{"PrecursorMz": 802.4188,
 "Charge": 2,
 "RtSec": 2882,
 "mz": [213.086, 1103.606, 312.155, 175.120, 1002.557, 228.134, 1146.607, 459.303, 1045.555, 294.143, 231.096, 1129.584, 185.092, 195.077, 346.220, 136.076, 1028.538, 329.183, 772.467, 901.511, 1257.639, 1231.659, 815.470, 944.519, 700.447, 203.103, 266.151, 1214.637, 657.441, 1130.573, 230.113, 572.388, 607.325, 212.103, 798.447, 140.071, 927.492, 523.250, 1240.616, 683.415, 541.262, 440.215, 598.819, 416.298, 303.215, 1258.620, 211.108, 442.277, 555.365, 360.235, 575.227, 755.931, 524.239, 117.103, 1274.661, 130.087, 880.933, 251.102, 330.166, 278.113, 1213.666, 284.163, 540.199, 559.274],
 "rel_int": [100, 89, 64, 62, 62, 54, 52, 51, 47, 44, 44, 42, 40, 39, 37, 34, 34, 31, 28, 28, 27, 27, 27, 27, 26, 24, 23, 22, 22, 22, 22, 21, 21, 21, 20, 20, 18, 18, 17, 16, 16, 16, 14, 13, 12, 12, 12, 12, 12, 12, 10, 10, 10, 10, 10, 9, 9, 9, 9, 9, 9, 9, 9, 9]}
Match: ETVQTTEDQILK[+43.0058]R
Est. probability: 90%
Chemical formula: C66H114N20O26
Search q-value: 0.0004
Source protein: Vinculin (VCL, P18206)
Species: Homo sapiens
Measured neutral mass: 1602.823 Da
Order taken from the database: E1-T2
Interpreted peaks: 213.086 = b2-H2O, 312.155 = b3-H2O, 175.120 = y1, 228.134 = int. VQ, 1146.607 = y9, 459.303 = y3, 1045.555 = y8, 231.096 = b2, 1129.584 = y9-NH3, 346.220 = y2, 1028.538 = y8-NH3, 329.183 = int. TVQ, 1257.639 = y10-NH3, 815.470 = y6, 944.519 = y7, 700.447 = y5, 203.103 = a2, 230.113 = int. QT, 572.388 = y4, 212.103 = int. QT-H2O, 798.447 = y6-NH3, 927.492 = y7-NH3, 1240.616 = b11-H2O, 683.415 = y5-NH3, 541.262 = b5-H2O, 440.215 = b4-H2O, 1258.620 = b11, 442.277 = y3-NH3, 555.365 = y4-NH3, 1274.661 = y10, 330.166 = b3, 559.274 = b5

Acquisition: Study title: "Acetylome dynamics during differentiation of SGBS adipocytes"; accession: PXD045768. The sample was prepared from Homo sapiens. Recorded for this sample: strain: SGBS; material: differentiating adipocytes (cells); treatment: adipogenic differentiation; extract: acetyl-lysine immunoaffinity enriched peptides. The proteins were cleaved with trypsin. Instrument of acquisition: Q Exactive HF.